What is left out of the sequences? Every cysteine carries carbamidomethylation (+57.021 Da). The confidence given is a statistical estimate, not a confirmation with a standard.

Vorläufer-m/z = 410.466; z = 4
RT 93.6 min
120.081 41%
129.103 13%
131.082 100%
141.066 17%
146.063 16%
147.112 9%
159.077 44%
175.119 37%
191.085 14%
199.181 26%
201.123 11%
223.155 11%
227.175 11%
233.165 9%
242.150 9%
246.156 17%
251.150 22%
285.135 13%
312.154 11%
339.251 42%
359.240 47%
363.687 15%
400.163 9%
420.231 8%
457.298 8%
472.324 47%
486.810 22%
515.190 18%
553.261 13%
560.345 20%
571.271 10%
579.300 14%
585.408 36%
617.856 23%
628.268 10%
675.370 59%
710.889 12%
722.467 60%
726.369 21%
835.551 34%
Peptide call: MSADDFHLHLLLAR [very high]
Elemental formula: C73H115N21O20S
Share of listed intensity explained: 77%
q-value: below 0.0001
Taxon: Nematostella vectensis
Measured neutral mass: 1637.835 Da
Peak annotations:
| m/z | ion |
|---|---|
| 175.119 | y1+ +R |
| 246.156 | y2+ +A |
| 359.240 | y3+ +L |
| 472.324 | y4+ +L |
| 585.408 | y5+ +L |
| 722.467 | y6+ +H |
| 835.551 | y7+ +L |
| 486.810 | y8++ +H |
| 560.345 | y9++ +F |
| 617.856 | y10++ +D |
| 675.370 | y11++ +D |
| 710.889 | y12++ +A |
| 191.085 | a2+ |
| 131.082 | internal-SA-CO |
| 141.066 | internal-SA-H2O |
| 159.077 | internal-SA |
| 199.181 | internal-LL-CO |
| 223.155 | internal-HL-CO |
| 227.175 | internal-LL |
| 251.150 | internal-HL |
| 285.135 | internal-FH |
| 400.163 | internal-DFH |
| 515.190 | internal-DDFH |
| 120.081 | immonium F |

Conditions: Organism of origin: Nematostella vectensis. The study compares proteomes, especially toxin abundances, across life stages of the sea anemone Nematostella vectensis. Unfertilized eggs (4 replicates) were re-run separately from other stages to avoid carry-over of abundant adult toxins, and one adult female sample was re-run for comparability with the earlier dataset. Enzymatic digestion was performed using trypsin. The mass spectrometer used was Q Exactive, with HCD as the fragmentation method.